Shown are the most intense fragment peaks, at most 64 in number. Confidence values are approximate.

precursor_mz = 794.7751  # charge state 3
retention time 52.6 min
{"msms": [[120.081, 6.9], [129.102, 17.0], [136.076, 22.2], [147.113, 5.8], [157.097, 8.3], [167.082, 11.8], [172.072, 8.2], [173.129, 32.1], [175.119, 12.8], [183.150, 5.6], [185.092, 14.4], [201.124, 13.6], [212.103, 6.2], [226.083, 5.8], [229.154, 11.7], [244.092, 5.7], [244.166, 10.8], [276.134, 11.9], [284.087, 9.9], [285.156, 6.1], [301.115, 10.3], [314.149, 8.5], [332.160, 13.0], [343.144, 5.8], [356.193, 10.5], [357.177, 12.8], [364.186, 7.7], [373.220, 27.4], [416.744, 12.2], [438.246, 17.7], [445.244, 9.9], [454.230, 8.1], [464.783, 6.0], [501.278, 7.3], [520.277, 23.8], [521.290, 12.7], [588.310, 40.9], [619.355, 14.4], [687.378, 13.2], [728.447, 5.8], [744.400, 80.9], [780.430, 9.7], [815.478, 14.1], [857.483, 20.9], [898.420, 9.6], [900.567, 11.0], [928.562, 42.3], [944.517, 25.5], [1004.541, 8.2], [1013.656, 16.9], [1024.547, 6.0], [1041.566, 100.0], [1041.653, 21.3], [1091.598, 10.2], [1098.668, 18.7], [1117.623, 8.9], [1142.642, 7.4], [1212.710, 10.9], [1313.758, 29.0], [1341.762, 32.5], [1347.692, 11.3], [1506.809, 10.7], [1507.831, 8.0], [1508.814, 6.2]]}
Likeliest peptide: SLYVRPVLIGNEPSLGVSQPTR [99%]
Precursor error: -1.4 ppm
Matched intensity: 76%
Cleavages seen: 17 of 21
Protein: Branched-chain-amino-acid aminotransferase, mitochondrial (BCAT2, O15382)
Protein positions: 166-187
Measured neutral mass: 2381.303 Da
Order not shown by the fragments: S1-L2, V4-R5, P6-V7, P20-T21
Peak assignments:
| m/z | ion |
|---|---|
| 129.102 | internal-GV-CO |
| 136.076 | imm Y |
| 157.097 | internal-GV |
| 167.082 | internal-PS-H2O |
| 172.072 | internal-GN |
| 173.129 | a2 |
| 175.119 | y1 |
| 185.092 | internal-PS |
| 201.124 | b2 |
| 226.083 | internal-NE-H2O |
| 244.092 | internal-NE |
| 285.156 | internal-IGN |
| 301.115 | internal-GNE |
| 356.193 | y3-NH3 |
| 364.186 | b3 |
| 373.220 | y3 |
| 445.244 | b4-H2O |
| 464.783 | b8 2+ |
| 501.278 | y4 |
| 521.290 | y10 2+ |
| 588.310 | y5 |
| 619.355 | b5 |
| 687.378 | y6 |
| 744.400 | y7 |
| 815.478 | b7 |
| 857.483 | y8 |
| 900.567 | a8 |
| 928.562 | b8 |
| 944.517 | y9 |
| 1013.656 | a9 |
| 1024.547 | y10-NH3 |
| 1041.566 | y10 |
| 1041.653 | b9 |
| 1091.598 | y20 2+ |
| 1098.668 | b10 |
| 1212.710 | b11 |
| 1313.758 | a12 |
| 1341.762 | b12 |
| 1507.831 | b14-H2O |
| 1508.814 | b14-NH3 |

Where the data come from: Source species: Homo sapiens. Sample conditions: clinical group: histologically normal; time: adult; material: monocytes; extract: basic reversed-phase peptide fractionation; method: basic reversed-phase fractionation, LTQ Orbitrap Elite; fraction: 04. Fragment ions were generated by HCD.